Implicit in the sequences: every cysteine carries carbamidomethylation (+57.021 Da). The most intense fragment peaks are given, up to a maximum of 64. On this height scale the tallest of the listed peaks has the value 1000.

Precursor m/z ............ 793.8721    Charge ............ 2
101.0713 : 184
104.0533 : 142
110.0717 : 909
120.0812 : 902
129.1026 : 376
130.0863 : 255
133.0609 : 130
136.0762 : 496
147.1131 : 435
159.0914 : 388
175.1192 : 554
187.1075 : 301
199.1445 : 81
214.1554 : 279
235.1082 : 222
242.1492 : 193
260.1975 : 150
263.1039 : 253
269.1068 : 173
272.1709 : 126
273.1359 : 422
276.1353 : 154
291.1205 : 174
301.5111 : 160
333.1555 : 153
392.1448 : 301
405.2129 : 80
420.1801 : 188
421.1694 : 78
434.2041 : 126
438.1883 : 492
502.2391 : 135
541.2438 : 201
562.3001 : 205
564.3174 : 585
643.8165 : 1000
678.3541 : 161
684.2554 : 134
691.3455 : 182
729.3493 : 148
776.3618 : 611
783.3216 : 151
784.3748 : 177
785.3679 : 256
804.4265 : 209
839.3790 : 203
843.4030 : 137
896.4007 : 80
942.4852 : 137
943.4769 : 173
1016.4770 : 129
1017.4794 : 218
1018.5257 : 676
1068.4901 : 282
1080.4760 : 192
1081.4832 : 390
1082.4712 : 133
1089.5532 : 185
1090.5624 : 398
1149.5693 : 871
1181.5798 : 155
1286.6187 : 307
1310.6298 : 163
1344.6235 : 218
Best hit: NWHMDVIEMNGIK
Estimated confidence: 90%
Elemental formula: C69H107N19O20S2
Precursor error: -5.3 ppm
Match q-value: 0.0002
Precursor neutral mass: 1585.730 Da
Residues the ladder does not order: N1-W2, M9-G11
Fragment matches:
mz,ion
643.8165,y11(2+)
110.0717,imm. H
1149.5693,y10
1018.5257,y9
438.1883,b3
147.1131,y1
273.1359,a2
159.0914,imm. W
129.1026,y1-H2O
1286.6187,y11
785.3679,parent-NH3(2+)
130.0863,y1-NH3
804.4265,y7
562.3001,y5
420.1801,b3-H2O
691.3455,y6
269.1068,internal HM
783.3216,b6
260.1975,y2
104.0533,imm. M
684.2554,b5
896.4007,b7

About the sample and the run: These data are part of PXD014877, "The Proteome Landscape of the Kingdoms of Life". Recorded for this sample: organism: Gallus gallus; fraction: high-pH fraction 7. Proteins were cut into peptides with trypsin. Setup: Q Exactive, HCD.